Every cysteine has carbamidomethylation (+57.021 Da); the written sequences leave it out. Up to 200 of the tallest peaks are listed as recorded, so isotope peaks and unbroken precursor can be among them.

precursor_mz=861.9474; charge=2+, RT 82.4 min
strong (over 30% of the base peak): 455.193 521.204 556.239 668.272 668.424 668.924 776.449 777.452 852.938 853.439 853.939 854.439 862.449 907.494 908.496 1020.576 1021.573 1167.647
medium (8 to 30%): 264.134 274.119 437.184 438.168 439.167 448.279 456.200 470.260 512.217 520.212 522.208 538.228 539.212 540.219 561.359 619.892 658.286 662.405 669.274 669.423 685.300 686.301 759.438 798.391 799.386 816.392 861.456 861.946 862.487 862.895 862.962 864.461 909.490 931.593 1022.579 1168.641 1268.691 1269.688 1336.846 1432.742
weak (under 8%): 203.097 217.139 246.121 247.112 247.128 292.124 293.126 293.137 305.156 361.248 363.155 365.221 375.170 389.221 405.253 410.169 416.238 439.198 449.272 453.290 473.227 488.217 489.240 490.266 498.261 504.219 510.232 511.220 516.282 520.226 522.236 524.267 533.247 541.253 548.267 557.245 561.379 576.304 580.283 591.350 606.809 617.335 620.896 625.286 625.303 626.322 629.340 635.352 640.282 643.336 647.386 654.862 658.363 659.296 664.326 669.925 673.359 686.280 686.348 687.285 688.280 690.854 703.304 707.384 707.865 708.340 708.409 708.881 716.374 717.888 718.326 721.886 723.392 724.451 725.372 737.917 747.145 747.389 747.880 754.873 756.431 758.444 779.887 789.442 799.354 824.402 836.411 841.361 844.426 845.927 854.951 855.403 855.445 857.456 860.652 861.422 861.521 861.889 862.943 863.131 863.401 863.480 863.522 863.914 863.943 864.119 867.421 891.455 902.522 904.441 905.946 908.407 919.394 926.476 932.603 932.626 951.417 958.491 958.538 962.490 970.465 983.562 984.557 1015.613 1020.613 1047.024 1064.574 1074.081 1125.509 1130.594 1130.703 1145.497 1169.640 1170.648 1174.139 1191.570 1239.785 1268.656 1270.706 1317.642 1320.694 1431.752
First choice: QYYTFLMNTLSITK
Confidence in the match: very strong
PTMs: none
Theoretical neutral mass: 1721.8698 Da
Mass error: +6.0 ppm
Backbone bonds with an ion: 10 of 13
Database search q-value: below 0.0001
Precursor neutral mass: 1721.880 Da
Order not fixed by the main ion series: Q1-Y2, I12-K14
Assignments:
264.134 → a2
274.119 → b2-H2O
292.124 → b2
361.248 → y3
437.184 → b3-H2O
438.168 → b3-NH3
439.167 → b3-NH3 iso1
448.279 → y4
455.193 → b3
456.200 → b3 iso1
538.228 → b4-H2O
539.212 → b4-NH3
540.219 → b4-NH3 iso1
556.239 → b4
557.245 → b4 iso1
561.359 → y5
662.405 → y6
685.300 → b5-H2O
686.280 → b5-NH3
686.301 → b5-H2O iso1
703.304 → b5
707.384 → y12-H2O 2+
707.865 → y12-NH3 2+
716.374 → y12 2+
758.444 → y7-H2O
776.449 → y7
777.452 → y7 iso1
798.391 → b6-H2O
799.354 → b6-NH3
816.392 → b6
852.938 → precursor-H2O 2+
853.439 → precursor-H2O 2+ iso1
853.939 → precursor-H2O 2+ iso2
854.439 → precursor-H2O 2+ iso3
861.946 → precursor 2+
862.449 → precursor 2+ iso1
907.494 → y8
908.496 → y8 iso1
1020.576 → y9
1021.573 → y9 iso1
1022.579 → y9 iso2
1145.497 → b9-NH3
1167.647 → y10
1168.641 → y10 iso1
1169.640 → y10 iso2
1170.648 → y10 iso3
1268.691 → y11
1269.688 → y11 iso1
1431.752 → y12

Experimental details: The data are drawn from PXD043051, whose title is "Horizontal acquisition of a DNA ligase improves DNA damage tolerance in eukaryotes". Sample source (organism): Adineta vaga. Conditions of this sample: material: whole animal soluble protein extract. Digestion protease: trypsin. Mass spectrometer used: timsTOF Pro.